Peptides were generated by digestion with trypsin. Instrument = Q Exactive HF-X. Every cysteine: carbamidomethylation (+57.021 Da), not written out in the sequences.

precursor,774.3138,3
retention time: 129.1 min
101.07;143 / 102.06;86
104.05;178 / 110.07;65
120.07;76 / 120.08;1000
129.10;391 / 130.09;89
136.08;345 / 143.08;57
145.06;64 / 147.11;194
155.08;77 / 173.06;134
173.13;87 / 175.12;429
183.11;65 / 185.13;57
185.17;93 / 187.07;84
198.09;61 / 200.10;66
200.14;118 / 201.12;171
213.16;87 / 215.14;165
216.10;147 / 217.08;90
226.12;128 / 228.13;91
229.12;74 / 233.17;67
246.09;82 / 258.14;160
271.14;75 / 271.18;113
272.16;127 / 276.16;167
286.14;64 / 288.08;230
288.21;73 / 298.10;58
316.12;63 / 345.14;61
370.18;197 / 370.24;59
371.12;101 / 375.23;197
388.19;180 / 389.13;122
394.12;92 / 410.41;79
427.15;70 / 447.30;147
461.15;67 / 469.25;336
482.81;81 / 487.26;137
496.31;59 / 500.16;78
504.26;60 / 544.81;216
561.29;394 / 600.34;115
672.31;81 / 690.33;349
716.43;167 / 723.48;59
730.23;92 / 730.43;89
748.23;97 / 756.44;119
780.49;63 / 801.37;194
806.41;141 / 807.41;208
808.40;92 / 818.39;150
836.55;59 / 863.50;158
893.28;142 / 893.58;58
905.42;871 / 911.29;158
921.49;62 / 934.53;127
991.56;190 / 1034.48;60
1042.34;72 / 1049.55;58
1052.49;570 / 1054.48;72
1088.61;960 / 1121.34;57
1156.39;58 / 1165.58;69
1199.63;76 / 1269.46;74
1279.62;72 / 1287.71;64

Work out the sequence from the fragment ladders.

The neutral mass calculated from the precursor m/z 774.3138 and charge 3+ is 2319.920 Da.

Here is the y series, read from the C-terminus and starting from water plus a proton (19.018):
y1 147.11: +128.09 = K
y2 276.16: +129.05 = E
y3 375.23: +99.07 = V
y4 504.26: +129.03 = E
y5 561.29: +57.03 = G
y6 690.33: +129.04 = E
y7 818.39: +128.06 = Q
y8 905.42: +87.03 = S
y9 1052.49: +147.07 = F
y10 1165.58: +113.09 = L/I
y11 1279.62: +114.04 = N
MH+ minus the last y ion: 1041.31 = an unresolved gap

Stepping through the b ions from the N-terminus, beginning from a proton (1.007):
b2 173.06: +172.05 = a gap that may be D + G (this step gives no order)
b3 288.08: +115.02 = D
b4 389.13: +101.05 = T
b? 748.23: +359.10 = an unresolved gap
b? 911.29: +163.06 = Y
b? 1042.34: +131.05 = M
b? 1156.39: +114.05 = N
b? 1269.46: +113.07 = L/I

What the steps support is (172.05 Da)DT(359.10 Da)YMNLFSQEGEVEK; they leave the rest open. L stands for leucine or isoleucine, which have the same mass.

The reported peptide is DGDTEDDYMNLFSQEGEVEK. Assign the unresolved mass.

172.05 = DG (calculated 172.048)
359.10 = EDD (calculated 359.096)
Whole peptide: calculated 2319.933 Da, measured 2319.920.

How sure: high, 99%
Marked peaks: 147.11 is y(1) +K, 276.16 is y(2) +E, 375.23 is y(3) +V, 504.26 is y(4) +E, 561.29 is y(5) +G, 690.33 is y(6) +E, 818.39 is y(7) +Q, 905.42 is y(8) +S, 1052.49 is y(9) +F, 1165.58 is y(10) +L, 1279.62 is y(11) +N, 173.06 is b(2) +DG, 288.08 is b(3) +D, 389.13 is b(4) +T, 748.23 is b(7) +EDD, 911.29 is b(8) +Y, 1042.34 is b(9) +M, 1156.39 is b(10) +N, 1269.46 is b(11) +L, 129.10 is y(1)-H2O, 130.09 is y(1)-NH3, 258.14 is y(2)-H2O, 672.31 is y(6)-H2O, 801.37 is y(7)-NH3, 1034.48 is y(9)-H2O, 371.12 is b(4)-H2O, 500.16 is b(5)-H2O, 730.23 is b(7)-H2O, 893.28 is b(8)-H2O, 145.06 is a(2), 187.07 is int. EG, 198.09 is int. SQ-H2O, 200.14 is int. NL-CO, 201.12 is int. EV-CO, 216.10 is int. SQ, 217.08 is int. DT, 228.13 is int. NL, 229.12 is int. EV, 246.09 is int. MN, 286.14 is int. GEV, 298.10 is int. EGE-H2O, 316.12 is int. EGE, 345.14 is int. SQE, 394.12 is int. DDY, 461.15 is int. DTED, 101.07 is immonium Q, 102.06 is immonium E, 104.05 is immonium M, 120.08 is immonium F, 136.08 is immonium Y